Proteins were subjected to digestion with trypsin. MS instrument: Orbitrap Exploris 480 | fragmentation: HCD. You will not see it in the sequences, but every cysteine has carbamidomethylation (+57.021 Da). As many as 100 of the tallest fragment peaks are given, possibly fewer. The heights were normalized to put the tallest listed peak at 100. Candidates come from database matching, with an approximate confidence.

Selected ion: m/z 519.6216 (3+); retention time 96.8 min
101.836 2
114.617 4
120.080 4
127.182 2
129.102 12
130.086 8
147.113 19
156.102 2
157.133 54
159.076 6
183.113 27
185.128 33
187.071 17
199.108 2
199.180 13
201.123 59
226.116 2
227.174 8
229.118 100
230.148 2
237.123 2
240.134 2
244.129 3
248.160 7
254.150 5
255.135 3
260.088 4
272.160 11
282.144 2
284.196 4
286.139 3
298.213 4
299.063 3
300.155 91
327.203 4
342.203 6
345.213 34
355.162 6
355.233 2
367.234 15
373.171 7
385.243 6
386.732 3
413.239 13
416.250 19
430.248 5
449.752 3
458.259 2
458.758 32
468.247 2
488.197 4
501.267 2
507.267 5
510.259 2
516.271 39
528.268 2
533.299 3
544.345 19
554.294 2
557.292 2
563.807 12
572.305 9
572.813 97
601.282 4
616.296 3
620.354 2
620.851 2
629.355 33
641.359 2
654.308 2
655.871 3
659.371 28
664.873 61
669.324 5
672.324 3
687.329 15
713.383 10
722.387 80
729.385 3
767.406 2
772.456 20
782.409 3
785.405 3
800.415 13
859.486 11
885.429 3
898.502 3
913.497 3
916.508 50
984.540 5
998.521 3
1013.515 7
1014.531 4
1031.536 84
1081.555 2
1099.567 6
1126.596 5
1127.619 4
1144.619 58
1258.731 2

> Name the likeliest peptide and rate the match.
1) IDAILDGSIDKAPTK | 99%

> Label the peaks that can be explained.
ion	m/z
b2	229.12
y11²⁺	572.81
b3	300.16
y10	1031.54
y14²⁺	722.39
y13²⁺	664.87
a2	201.12
y11	1144.62
internal AI-CO	157.13
y9	916.51
y10²⁺	516.27
y3	345.21
y12²⁺	629.36
internal AI	185.13
y9²⁺	458.76
y6	659.37
y7	772.46
y1	147.11
y4	416.25
y5	544.35
internal DA	187.07
internal IL-CO	199.18
b4	413.24
y11-H2O²⁺	563.81
y1-H2O	129.10
a3	272.16
y8	859.49
y14-H2O²⁺	713.38
y1-NH3	130.09
internal IL	227.17
y2	248.16
b10	1013.52
internal LDGS	373.17
internal DA-CO	159.08
a4	385.24
internal ILD	342.20
y8²⁺	430.25
y10-H2O²⁺	507.27
internal AIL	298.21
y3-H2O	327.20
internal DGS	260.09
y9-H2O²⁺	449.75
y13-H2O²⁺	655.87
y7²⁺	386.73
internal LDG	286.14
b8	785.41
internal DK	244.13
internal PT	199.11
y12-H2O²⁺+i	620.85
b3-H2O	282.14
y2-H2O	230.15
y12-H2O²⁺	620.35